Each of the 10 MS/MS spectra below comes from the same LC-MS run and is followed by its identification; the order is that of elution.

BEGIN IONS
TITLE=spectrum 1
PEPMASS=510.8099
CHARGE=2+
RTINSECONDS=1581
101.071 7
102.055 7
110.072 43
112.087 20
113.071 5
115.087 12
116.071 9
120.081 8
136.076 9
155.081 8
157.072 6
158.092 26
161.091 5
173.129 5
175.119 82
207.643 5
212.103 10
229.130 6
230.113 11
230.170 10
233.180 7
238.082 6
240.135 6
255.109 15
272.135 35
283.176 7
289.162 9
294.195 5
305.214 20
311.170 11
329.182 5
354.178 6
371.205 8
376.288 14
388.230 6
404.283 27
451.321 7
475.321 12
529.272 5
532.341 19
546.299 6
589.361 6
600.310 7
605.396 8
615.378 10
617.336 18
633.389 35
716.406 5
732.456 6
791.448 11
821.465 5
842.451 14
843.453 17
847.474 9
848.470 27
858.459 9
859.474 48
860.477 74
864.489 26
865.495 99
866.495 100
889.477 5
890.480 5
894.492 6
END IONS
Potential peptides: {"(tmtpro)-VAGTVNR": "99%"}
Modifications: a TMTpro tag on the N-terminus | Precursor mass error: +0.4 ppm | Protein's organism: Homo sapiens
Explained peaks: 112.087 is immonium R-NH3, 158.092 is y1-NH3, 175.119 is y1, 212.103 is internal-AGT-H2O, 230.113 is internal-AGT, 272.135 is y2-NH3, 289.162 is y2, 305.214 is intact tag, 329.182 is internal-AGTV, 371.205 is y3-NH3, 376.288 is a1, 388.230 is y3, 404.283 is b1, 475.321 is b2, 529.272 is y5-NH3, 532.341 is b3, 546.299 is y5, 600.310 is y6-NH3, 605.396 is a4, 615.378 is b4-H2O, 617.336 is y6, 633.389 is b4, 732.456 is b5

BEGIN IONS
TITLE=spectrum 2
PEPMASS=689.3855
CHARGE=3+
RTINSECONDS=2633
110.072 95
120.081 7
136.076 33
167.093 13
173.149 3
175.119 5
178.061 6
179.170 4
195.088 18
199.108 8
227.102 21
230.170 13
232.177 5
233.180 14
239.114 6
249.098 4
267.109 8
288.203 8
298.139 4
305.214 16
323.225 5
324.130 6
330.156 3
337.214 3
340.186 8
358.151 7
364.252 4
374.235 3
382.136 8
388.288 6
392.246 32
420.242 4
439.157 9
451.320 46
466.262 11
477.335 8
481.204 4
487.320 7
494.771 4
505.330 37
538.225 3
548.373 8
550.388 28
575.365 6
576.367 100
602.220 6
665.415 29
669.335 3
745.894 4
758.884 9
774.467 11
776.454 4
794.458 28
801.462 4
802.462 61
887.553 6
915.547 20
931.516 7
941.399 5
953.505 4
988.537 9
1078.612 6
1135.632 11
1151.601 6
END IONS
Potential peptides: {"(tmtpro)-SIAPEIYGHEDVK(tmtpro)": "99%"}
Modifications: a TMTpro tag on the N-terminus and a TMTpro tag on K13 | Precursor mass error: +0.3 ppm | Protein's organism: Homo sapiens
Explained peaks: 110.072 is immonium H, 136.076 is immonium Y, 167.093 is internal-GH-CO, 195.088 is internal-GH, 199.108 is internal-PE-CO, 227.102 is internal-PE, 239.114 is internal-HE-CO, 249.098 is internal-HE-H2O, 267.109 is internal-HE, 298.139 is internal-APE, 305.214 is intact tag, 324.130 is internal-GHE, 340.186 is internal-PEI, 358.151 is internal-YGH, 364.252 is a1, 382.136 is internal-HED, 392.246 is b1, 439.157 is internal-GHED, 451.320 is y1, 466.262 is y5++, 477.335 is a2, 481.204 is internal-HEDV, 487.320 is b2-H2O, 494.771 is y6++, 505.330 is b2, 548.373 is a3, 550.388 is y2, 576.367 is b3, 665.415 is y3, 745.894 is y10++, 758.884 is b11++, 774.467 is a5, 776.454 is y4-H2O, 794.458 is y4, 802.462 is b5, 887.553 is a6, 915.547 is b6, 931.516 is y5, 988.537 is y6, 1078.612 is b7, 1135.632 is b8, 1151.601 is y7

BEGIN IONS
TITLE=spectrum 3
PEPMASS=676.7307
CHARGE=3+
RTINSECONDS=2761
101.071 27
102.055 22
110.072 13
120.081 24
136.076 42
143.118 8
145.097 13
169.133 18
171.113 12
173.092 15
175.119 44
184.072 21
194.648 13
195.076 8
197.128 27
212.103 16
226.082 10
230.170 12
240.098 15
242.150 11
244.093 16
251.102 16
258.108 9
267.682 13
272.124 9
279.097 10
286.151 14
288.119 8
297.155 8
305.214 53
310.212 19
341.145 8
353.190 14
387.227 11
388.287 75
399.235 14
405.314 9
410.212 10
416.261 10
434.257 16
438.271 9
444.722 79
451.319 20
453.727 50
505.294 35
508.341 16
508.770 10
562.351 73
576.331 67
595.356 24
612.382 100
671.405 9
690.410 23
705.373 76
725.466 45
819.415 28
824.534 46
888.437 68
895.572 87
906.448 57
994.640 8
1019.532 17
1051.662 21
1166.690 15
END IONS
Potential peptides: {"K(tmtpro)EQTADGVAVIPVLQR": "85%", "(tmtpro)-KEQTADGVAVIPVLQR": "15%"}
These differ only in where the modification sits.
Modifications: a TMTpro tag on K1 | Precursor mass error: +0.1 ppm | Protein's organism: Homo sapiens
Explained peaks, taking the likeliest candidate: 101.071 is immonium Q, 102.055 is immonium E, 175.119 is y1, 244.093 is internal-ADG, 272.124 is internal-DGV, 286.151 is y2-NH3, 288.119 is internal-TAD, 305.214 is intact tag, 310.212 is internal-VIP, 387.227 is b4-H2O++, 399.235 is y3-NH3, 405.314 is a1, 416.261 is y3, 438.271 is internal-PVLQ, 508.770 is b7-H2O++, 562.351 is b2, 595.356 is y5-NH3, 612.382 is y5, 690.410 is b3, 725.466 is y6, 824.534 is y7, 895.572 is y8, 994.640 is y9, 1051.662 is y10, 1166.690 is y11

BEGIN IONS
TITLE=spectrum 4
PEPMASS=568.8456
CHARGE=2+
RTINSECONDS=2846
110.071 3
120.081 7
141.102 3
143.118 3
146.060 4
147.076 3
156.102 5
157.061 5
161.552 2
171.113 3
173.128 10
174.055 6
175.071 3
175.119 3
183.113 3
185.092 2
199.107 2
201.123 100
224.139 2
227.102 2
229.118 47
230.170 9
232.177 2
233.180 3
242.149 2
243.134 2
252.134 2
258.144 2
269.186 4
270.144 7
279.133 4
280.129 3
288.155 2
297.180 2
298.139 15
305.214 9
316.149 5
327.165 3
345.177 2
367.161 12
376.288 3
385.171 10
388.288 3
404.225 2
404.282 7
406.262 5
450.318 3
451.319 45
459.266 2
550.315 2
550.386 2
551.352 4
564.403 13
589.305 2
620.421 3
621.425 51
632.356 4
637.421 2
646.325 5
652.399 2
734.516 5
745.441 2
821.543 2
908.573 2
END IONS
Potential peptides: {"DISSIGLK(tmtpro)": "99%"}
Modifications: a TMTpro tag on K8 | Precursor mass error: -0.6 ppm | Protein's organism: Homo sapiens
Explained peaks: 143.118 is internal-IG-CO, 147.076 is internal-SS-CO, 157.061 is internal-SS-H2O, 171.113 is internal-IG, 175.071 is internal-SS, 201.123 is a2, 229.118 is b2, 258.144 is internal-SIG, 288.155 is a3, 298.139 is b3-H2O, 305.214 is intact tag, 316.149 is b3, 345.177 is internal-SSIG, 385.171 is b4-H2O, 451.319 is y1, 564.403 is y2, 621.425 is y3, 821.543 is y5, 908.573 is y6

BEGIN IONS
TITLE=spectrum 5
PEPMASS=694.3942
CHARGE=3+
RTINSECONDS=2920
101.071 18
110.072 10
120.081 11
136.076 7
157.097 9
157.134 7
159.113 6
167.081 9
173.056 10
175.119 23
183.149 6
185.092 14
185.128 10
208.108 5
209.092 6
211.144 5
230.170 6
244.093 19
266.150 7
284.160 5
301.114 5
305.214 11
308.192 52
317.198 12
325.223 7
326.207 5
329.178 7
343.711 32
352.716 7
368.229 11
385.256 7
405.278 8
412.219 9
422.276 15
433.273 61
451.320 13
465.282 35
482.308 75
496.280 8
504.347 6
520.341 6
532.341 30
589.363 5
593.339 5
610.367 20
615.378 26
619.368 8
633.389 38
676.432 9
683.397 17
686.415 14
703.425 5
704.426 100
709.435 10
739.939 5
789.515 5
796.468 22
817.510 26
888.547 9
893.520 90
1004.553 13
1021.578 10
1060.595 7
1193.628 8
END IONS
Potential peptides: {"(tmtpro)-QVTALAGDQPSVQPPLR": "99%"}
Modifications: a TMTpro tag on the N-terminus | Precursor mass error: +0.3 ppm | Protein's organism: Homo sapiens
Explained peaks: 101.071 is immonium Q, 157.097 is internal-PS-CO, 157.134 is internal-AL-CO, 167.081 is internal-PS-H2O, 173.056 is internal-GD, 175.119 is y1, 183.149 is internal-PL-CO, 185.092 is internal-PS, 185.128 is internal-AL, 211.144 is internal-PL, 244.093 is internal-DQ, 266.150 is internal-PSV-H2O, 284.160 is internal-PSV, 301.114 is internal-GDQ, 305.214 is intact tag, 368.229 is y3-NH3, 385.256 is y3, 405.278 is a1, 412.219 is internal-QPSV, 433.273 is b1, 465.282 is y4-NH3, 482.308 is y4, 504.347 is a2, 532.341 is b2, 593.339 is y5-NH3, 610.367 is y5, 615.378 is b3-H2O, 633.389 is b3, 676.432 is a4, 686.415 is b4-H2O, 704.426 is b4, 709.435 is y6, 789.515 is a5, 796.468 is y7, 817.510 is b5, 888.547 is b6, 893.520 is y8, 1004.553 is y9-NH3, 1021.578 is y9, 1060.595 is b8, 1193.628 is y11

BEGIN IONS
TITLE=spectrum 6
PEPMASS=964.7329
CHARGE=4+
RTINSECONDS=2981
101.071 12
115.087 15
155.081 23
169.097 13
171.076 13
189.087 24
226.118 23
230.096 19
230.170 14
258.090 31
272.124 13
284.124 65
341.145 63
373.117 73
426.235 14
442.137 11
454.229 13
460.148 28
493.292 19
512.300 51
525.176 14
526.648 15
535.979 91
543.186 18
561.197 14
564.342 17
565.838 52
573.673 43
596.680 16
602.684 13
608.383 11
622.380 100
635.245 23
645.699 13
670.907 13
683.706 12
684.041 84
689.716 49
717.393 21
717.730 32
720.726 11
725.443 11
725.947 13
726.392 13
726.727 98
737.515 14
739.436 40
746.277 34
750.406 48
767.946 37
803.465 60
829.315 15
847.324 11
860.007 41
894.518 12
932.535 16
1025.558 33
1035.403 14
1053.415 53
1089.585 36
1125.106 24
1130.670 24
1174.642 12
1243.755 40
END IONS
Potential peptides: {"(tmtpro)-K(tmtpro)YTELPHGAISEDQAVGPADIPC(cam)DSTGQTST picked at isotope +2": "99%"}
Modifications: a TMTpro tag on the N-terminus, a TMTpro tag on K1 and carbamidomethylation on C23 | Protein's organism: Homo sapiens
Explained peaks: 101.071 is immonium Q, 155.081 is internal-GP, 169.097 is internal-PA, 189.087 is y2-H2O, 226.118 is internal-GPA, 230.096 is internal-PC(cam)-CO, 258.090 is internal-PC(cam), 284.124 is internal-PAD, 341.145 is internal-GPAD, 373.117 is internal-PC(cam)D, 460.148 is internal-PC(cam)DS, 493.292 is b7+++, 512.300 is b8+++, 535.979 is b9+++, 561.197 is internal-PC(cam)DST, 565.838 is b4++, 573.673 is b10+++, 602.684 is b11+++, 622.380 is b5++, 645.699 is b12+++, 670.907 is b6++, 684.041 is b13+++, 726.727 is b14+++, 737.515 is b1, 739.436 is b7++, 750.406 is b15+++, 767.946 is b8++, 803.465 is b9++, 860.007 is b10++, 894.518 is b11-H2O++, 1025.558 is b13++, 1035.403 is y10-H2O, 1053.415 is y10, 1089.585 is b14++, 1125.106 is b15++, 1130.670 is b4, 1174.642 is b16++, 1243.755 is b5

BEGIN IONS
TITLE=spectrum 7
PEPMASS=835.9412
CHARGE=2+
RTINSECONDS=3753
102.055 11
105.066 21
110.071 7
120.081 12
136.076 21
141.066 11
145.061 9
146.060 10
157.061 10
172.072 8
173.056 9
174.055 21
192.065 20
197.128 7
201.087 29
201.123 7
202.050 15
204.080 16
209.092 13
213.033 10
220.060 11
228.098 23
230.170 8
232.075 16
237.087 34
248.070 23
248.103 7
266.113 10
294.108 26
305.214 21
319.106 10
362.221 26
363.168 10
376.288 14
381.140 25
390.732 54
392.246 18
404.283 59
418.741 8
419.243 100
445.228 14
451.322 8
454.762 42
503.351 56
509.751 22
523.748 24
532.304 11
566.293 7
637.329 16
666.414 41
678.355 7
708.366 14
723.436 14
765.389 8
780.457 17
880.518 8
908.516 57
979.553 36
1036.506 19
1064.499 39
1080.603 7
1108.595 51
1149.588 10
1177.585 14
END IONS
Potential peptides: {"(tmtpro)-VVYGGGAAEISC(cam)AL": "99%"}
Modifications: a TMTpro tag on the N-terminus and carbamidomethylation on C12 | Precursor mass error: +0.5 ppm | Protein's organism: Homo sapiens
Explained peaks: 102.055 is immonium E, 136.076 is immonium Y, 172.072 is internal-GGG, 305.214 is intact tag, 319.106 is internal-SC(cam)A, 363.168 is y3, 376.288 is a1, 404.283 is b1, 503.351 is b2, 666.414 is b3, 723.436 is b4, 780.457 is b5, 880.518 is a7, 908.516 is b7, 979.553 is b8, 1080.603 is a9, 1108.595 is b9

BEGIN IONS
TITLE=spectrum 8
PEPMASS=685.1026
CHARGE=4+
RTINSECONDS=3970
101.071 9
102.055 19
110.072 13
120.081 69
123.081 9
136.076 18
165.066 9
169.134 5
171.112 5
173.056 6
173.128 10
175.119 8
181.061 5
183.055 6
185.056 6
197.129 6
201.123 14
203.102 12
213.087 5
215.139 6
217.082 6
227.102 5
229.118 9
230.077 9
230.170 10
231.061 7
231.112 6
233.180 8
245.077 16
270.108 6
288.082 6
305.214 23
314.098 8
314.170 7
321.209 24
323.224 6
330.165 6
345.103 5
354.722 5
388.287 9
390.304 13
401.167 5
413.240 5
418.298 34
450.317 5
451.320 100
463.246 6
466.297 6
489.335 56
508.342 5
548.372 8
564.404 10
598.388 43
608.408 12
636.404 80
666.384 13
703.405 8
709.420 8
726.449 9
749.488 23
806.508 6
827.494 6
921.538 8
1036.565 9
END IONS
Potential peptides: {"(tmtpro)-IAFLGDDESALDNDETQFK(tmtpro) picked at isotope +1": "99%"}
Modifications: a TMTpro tag on the N-terminus and a TMTpro tag on K19 | Protein's organism: Homo sapiens
Explained peaks: 101.071 is immonium Q, 102.055 is immonium E, 120.081 is immonium F, 171.112 is internal-LG, 173.056 is internal-GD, 201.123 is internal-LD-CO, 217.082 is internal-ES, 229.118 is internal-LD, 230.077 is internal-DN, 231.061 is internal-DD, 245.077 is internal-DE, 288.082 is internal-GDD, 305.214 is intact tag, 345.103 is internal-DND, 390.304 is a1, 401.167 is internal-LGDD, 418.298 is b1, 451.320 is y1, 489.335 is b2, 598.388 is y2, 608.408 is a3, 636.404 is b3, 709.420 is y3-NH3, 726.449 is y3, 749.488 is b4, 806.508 is b5, 827.494 is y4, 921.538 is b6, 1036.565 is b7

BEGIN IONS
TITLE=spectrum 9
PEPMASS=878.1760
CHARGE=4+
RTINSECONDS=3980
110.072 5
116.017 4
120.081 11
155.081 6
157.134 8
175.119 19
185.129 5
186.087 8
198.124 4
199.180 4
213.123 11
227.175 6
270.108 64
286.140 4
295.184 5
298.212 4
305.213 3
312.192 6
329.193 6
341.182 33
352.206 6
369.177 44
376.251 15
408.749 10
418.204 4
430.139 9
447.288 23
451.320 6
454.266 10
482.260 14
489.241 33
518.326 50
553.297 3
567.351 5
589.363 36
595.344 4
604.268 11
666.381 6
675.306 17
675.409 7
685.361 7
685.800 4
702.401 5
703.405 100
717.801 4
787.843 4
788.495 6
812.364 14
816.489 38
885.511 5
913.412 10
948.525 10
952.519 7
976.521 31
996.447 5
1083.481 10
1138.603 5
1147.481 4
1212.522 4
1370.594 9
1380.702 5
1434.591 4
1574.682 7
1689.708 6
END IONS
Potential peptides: {"(tmtpro)-AAAANLC(cam)PGDVILAIDGFGTESM(ox)THADAQDR picked at isotope +2": "99%"}
Modifications: a TMTpro tag on the N-terminus, carbamidomethylation on C7 and oxidation on M23 | Protein's organism: Homo sapiens
Explained peaks: 110.072 is immonium H, 120.081 is immonium F, 155.081 is internal-PG, 157.134 is internal-LA-CO, 175.119 is y1, 185.129 is internal-LA, 186.087 is internal-AN, 199.180 is internal-IL-CO, 227.175 is internal-IL, 270.108 is internal-PGD, 286.140 is internal-IDG, 298.212 is internal-ILA, 305.213 is intact tag, 369.177 is internal-PGDV, 376.251 is b1, 418.204 is y3, 430.139 is internal-C(cam)PGD, 447.288 is b2, 482.260 is internal-PGDVI, 489.241 is y4, 518.326 is b3, 589.363 is b4, 595.344 is internal-PGDVIL, 604.268 is y5, 675.306 is y6, 675.409 is a5, 685.800 is y13-CH4SO++, 703.405 is b5, 717.801 is y13++, 788.495 is a6, 812.364 is y7, 816.489 is b6, 913.412 is y8, 948.525 is a7, 976.521 is b7, 996.447 is y9-CH4SO, 1083.481 is y10-CH4SO, 1147.481 is y10, 1212.522 is y11-CH4SO, 1370.594 is y13-CH4SO, 1434.591 is y13, 1574.682 is y15-CH4SO, 1689.708 is y16-CH4SO

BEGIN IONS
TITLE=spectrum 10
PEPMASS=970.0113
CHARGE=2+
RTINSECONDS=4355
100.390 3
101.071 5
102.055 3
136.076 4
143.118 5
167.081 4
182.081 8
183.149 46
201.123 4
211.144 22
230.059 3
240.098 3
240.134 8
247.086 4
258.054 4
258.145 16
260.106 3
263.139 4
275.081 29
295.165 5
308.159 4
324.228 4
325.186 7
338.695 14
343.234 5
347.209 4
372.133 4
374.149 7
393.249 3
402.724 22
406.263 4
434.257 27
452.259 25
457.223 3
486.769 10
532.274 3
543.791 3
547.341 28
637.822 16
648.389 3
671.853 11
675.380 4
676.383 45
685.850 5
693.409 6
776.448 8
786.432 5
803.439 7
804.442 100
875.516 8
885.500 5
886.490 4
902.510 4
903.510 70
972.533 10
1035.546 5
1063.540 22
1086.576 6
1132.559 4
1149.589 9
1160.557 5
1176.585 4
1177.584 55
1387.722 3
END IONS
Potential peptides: {"(tmtpro)-ELEQVC(cam)NPIISGLY": "99%"}
Modifications: a TMTpro tag on the N-terminus and carbamidomethylation on C6 | Precursor mass error: -0.6 ppm | Protein's organism: Homo sapiens
Explained peaks: 101.071 is immonium Q, 102.055 is immonium E, 136.076 is immonium Y, 182.081 is y1, 183.149 is internal-PI-CO, 201.123 is internal-IS, 211.144 is internal-PI, 240.134 is internal-ISG-H2O, 247.086 is internal-C(cam)N-CO, 258.145 is internal-ISG, 260.106 is internal-VC(cam), 275.081 is internal-C(cam)N, 295.165 is y2, 324.228 is internal-PII, 325.186 is internal-NPI, 372.133 is internal-C(cam)NP, 374.149 is internal-VC(cam)N, 406.263 is a1, 434.257 is b1, 547.341 is b2, 648.389 is a3, 676.383 is b3, 776.448 is a4, 786.432 is b4-H2O, 804.442 is b4, 875.516 is a5, 885.500 is b5-H2O, 886.490 is b5-NH3, 903.510 is b5, 1035.546 is a6, 1063.540 is b6, 1149.589 is a7, 1160.557 is b7-NH3, 1177.584 is b7, 1387.722 is b9

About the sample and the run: The sample under study is from Homo sapiens. The proteins underwent trypsin digestion. Mass spectrometer Q Exactive, fragmentation HCD.